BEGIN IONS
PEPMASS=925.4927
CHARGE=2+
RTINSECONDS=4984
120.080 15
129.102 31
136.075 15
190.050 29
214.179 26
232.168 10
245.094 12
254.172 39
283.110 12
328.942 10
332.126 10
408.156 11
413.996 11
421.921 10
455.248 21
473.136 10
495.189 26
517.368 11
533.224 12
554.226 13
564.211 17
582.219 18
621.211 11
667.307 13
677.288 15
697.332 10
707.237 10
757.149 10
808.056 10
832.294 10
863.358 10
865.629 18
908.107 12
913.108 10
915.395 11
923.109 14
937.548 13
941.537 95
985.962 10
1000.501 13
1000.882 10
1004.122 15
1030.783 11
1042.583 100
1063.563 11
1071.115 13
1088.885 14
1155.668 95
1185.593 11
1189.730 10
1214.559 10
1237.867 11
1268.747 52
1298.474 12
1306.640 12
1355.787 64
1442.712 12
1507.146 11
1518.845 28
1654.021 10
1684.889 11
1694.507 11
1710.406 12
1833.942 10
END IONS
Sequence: SPM(ox)YSIITPNILRLES
ID confidence: fairly high, 90%
PTMs: oxidation on M3
Elemental formula: C82H136N20O26S
Matched intensity: 47%
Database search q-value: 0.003
Neutral mass: 1848.971 Da
Order not fixed by the main ion series: S1-M3, P9-S16
Marked peaks: 1042.58 = y9, 1155.67 = y10, 941.54 = y8, 1355.79 = y12, 1268.75 = y11, 1518.85 = y13, 495.19 = b4, 582.22 = b5, 564.21 = b5-H2O, 677.29 = b6-H2O, 136.08 = imm. Y, 554.23 = a5, 245.09 = PM(ox) internal, 408.16 = PM(ox)Y internal, 332.13 = b3

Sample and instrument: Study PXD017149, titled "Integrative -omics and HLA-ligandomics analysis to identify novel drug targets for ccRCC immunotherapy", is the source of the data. The specimen is from Homo sapiens. Conditions of this sample: material: tumor tissue; clinical group: clear cell renal cell carcinoma; extract: HLA class II peptides (Tü39 and L243 immunoprecipitation). Take into account that no protease digestion was applied to these peptides. How were the spectra acquired? On LTQ Orbitrap, using HCD.